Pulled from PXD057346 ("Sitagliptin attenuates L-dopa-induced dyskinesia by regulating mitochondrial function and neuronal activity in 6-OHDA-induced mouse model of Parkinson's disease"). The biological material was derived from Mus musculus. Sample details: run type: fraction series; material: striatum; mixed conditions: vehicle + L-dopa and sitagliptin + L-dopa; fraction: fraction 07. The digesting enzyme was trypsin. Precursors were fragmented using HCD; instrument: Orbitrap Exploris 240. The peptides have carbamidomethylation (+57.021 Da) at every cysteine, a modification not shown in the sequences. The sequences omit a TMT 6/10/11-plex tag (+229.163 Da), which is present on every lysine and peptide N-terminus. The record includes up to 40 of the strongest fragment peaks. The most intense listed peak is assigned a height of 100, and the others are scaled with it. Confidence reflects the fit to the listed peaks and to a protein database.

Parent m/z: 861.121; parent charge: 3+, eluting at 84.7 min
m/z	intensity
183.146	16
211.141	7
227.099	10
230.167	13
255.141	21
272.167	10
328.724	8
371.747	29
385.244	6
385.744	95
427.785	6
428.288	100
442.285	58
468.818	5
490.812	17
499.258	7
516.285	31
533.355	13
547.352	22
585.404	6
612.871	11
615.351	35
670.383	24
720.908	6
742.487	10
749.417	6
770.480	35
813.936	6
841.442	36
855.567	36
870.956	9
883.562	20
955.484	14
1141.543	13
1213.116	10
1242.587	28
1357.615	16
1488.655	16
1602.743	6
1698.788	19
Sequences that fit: unassigned
Precursor neutral mass: 2580.341 Da